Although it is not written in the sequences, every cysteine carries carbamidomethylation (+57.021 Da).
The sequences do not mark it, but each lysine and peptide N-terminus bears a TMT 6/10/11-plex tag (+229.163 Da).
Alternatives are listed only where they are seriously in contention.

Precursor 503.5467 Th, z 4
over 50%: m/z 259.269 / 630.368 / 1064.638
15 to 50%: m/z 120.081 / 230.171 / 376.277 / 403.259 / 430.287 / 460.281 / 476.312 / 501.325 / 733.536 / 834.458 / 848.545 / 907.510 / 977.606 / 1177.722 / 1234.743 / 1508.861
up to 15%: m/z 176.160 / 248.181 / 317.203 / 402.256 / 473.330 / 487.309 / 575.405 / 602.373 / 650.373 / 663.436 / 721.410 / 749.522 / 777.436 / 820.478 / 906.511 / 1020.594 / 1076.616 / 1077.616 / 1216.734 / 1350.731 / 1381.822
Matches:
1. SLAEFGLSEDKK - very strong, 99%
Modified residues: only the fixed ones | Chemical formula: C82[13C]12H154N17[15N]3O27 | Theoretical neutral mass: 2010.1606 Da | Mass error: -1.4 ppm | Explained intensity: 61% | Bond coverage: 10 of 11 | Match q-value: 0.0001 | Protein match: UDP-N-acetylglucosamine--N-acetylmuramyl-(pentapeptide) pyrophosphoryl-undecaprenol N-acetylglucosamine transferase (murG, P37585) | Species: Bacillus subtilis | Precursor neutral mass: 2010.158 Da
Peak annotations:
120.081  imm. F
230.171  tag ion
317.203  b1
376.277  y1
430.287  b2
473.330  a3
501.325  b3
602.373  a4
630.368  b4
733.536  y2
777.436  b5
834.458  b6
977.606  y4
1064.638  y5
1177.722  y6
1216.734  y7-H2O
1234.743  y7
1381.822  y8

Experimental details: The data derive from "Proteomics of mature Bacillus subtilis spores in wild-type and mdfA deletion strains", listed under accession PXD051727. The material is from Bacillus subtilis PY79. Sample conditions: strain: PY79; material: mature spores; extract: high pH reversed-phase peptide fraction; fraction: 5. The digest was prepared with trypsin. The experiment used Orbitrap Fusion as its mass spectrometer.